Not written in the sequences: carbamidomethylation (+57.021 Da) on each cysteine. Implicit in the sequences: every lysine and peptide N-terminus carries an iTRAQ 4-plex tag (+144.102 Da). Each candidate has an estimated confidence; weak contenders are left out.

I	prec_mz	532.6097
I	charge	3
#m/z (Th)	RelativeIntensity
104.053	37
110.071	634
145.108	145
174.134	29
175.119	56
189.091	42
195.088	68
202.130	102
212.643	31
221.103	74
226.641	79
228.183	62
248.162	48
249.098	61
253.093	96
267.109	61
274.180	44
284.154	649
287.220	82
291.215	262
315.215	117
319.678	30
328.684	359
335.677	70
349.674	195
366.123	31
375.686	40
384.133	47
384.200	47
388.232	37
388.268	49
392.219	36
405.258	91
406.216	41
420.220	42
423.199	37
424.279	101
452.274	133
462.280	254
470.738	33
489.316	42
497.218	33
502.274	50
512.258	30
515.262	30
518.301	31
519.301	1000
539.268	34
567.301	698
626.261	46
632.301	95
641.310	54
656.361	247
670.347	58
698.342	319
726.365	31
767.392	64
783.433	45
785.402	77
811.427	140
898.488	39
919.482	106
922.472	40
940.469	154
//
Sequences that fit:
#1 GIHDMLEHGGNK - secure, 99%
Modifications: only the fixed ones
Theoretical neutral mass: 1594.8129 Da
Error: -3.6 ppm
From protein: Parkin coregulated gene protein homolog (Pacrg, Q9DAK2)
Taxon: Mus musculus
Residues whose order the peaks leave open: none
Annotated peaks:
ion	m/z
y4	519.301
b4	567.301
b4++	284.154
imm H	110.071
y5++	328.684
b5	698.342
y1	291.215
y3	462.280
y5	656.361
b5++	349.674
b7	940.469
tag ion	145.108
b6	811.427
b3	452.274
b2	315.215
b1	202.130
a3	424.279
int(HD)	253.093
y10-H2O++	632.301
y2	405.258
a2	287.220
b3++	226.641
y6	785.402
int(HG)	195.088
y6-H2O	767.392
int(EH)	267.109
int(EH-H2O)	249.098
a5	670.347
y10++	641.310
y4-NH3	502.274
int(HDM)	384.133
y6-H2O++	384.200
a6	783.433
b6++	406.216
y7	898.488
imm M	104.053
y2-NH3	388.232
b8++	539.268
b7++	470.738
int(IHDM)	497.218
y8++	515.262
a1	174.134

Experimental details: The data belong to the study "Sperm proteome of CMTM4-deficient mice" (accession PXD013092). Species sampled: Mus musculus. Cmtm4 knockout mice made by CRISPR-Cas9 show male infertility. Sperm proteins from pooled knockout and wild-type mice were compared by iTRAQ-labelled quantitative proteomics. The sample: material: sperm; itraq mix: Cmtm4 knockout and wild type. The proteins underwent trypsin digestion. Instrument = Q Exactive.